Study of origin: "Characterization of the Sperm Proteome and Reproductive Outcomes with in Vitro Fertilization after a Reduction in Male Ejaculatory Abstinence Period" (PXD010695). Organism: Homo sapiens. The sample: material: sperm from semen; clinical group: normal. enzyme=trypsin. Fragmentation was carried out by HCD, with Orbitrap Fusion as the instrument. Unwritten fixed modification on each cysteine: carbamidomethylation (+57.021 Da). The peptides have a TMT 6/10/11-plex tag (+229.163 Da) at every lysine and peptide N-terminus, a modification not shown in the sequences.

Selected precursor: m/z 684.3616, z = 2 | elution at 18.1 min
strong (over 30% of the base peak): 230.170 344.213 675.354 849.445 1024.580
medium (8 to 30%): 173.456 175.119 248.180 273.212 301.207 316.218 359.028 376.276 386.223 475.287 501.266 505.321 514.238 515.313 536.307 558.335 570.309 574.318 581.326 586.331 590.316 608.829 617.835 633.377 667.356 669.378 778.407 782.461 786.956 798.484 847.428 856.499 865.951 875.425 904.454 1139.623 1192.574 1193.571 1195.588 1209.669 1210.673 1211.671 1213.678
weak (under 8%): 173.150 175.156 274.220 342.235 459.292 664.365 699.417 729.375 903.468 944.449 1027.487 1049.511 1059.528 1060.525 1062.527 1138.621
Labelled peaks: whole tag = 230.170 | y5 = 849.445 | p-H2O++ = 675.354 | a1 = 273.212 | y1 = 376.276 | b1 = 301.207 | y4 = 778.407 | y2 = 536.307 | b3 = 590.316 | b2-H2O = 501.266 | y3 = 664.365
Candidate: AW(+31.99)ANQCK
Estimated confidence: 90%
Mods: dioxidation on W2
Formula: C53[13C]8H96N14[15N]2O17S
Share of listed intensity explained: 32%
Source protein: GLIPR1-like protein 1 (GLIPR1L1, Q6UWM5)
Position in protein: 70-76
Protein's organism: Homo sapiens